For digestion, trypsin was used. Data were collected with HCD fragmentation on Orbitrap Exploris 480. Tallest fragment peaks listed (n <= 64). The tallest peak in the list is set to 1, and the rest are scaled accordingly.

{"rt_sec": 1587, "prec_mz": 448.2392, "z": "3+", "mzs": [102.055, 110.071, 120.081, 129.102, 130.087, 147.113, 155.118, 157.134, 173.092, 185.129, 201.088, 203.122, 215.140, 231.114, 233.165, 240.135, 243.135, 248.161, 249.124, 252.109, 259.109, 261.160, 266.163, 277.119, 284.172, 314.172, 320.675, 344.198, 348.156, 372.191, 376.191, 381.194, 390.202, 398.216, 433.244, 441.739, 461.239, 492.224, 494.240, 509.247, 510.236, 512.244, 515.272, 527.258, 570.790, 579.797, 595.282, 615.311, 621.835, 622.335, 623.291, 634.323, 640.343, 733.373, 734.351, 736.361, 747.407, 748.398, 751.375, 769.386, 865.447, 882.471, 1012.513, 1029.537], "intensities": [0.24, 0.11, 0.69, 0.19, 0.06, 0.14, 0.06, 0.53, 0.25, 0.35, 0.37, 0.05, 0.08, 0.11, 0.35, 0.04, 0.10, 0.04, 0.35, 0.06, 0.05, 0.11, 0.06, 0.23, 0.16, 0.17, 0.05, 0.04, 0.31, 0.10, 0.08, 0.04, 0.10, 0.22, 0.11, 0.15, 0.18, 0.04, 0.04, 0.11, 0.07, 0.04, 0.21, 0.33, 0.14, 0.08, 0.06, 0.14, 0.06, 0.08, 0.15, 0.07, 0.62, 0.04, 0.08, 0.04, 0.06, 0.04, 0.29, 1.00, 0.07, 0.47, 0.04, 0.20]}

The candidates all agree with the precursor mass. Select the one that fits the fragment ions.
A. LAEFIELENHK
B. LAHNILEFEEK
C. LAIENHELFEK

LAEFIELENHK, candidate A.

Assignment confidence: very high
Interpreted peaks: 102.055 imm(E) | 110.071 imm(H) | 120.081 imm(F) | 129.102 y1-H2O | 130.087 y1-NH3 | 147.113 y1 | 157.134 a2 | 173.092 internal AE-CO | 185.129 b2 | 201.088 internal AE | 215.140 internal IE-CO | 233.165 internal FI-CO | 243.135 internal IE | 249.124 internal EF-CO | 252.109 internal NH | 259.109 internal EF-H2O | 261.160 internal FI | 266.163 y2-H2O | 277.119 internal EF | 284.172 y2 | 314.172 b3 | 320.675 y5 2+ | 348.156 internal AEF | 372.191 internal EFI-H2O | 376.191 y6-H2O 2+ | 390.202 internal EFI | 398.216 y3 | 433.244 a4 | 441.739 y7 2+ | 461.239 b4 | 494.240 internal LENH | 509.247 y4-H2O | 510.236 y4-NH3 | 515.272 y8 2+ | 527.258 y4 | 570.790 y9-H2O 2+ | 579.797 y9 2+ | 615.311 y10 2+ | 622.335 y5-H2O | 640.343 y5 | 751.375 y6-H2O | 769.386 y6 | 865.447 y7-NH3 | 882.471 y7 | 1012.513 y8-NH3 | 1029.537 y8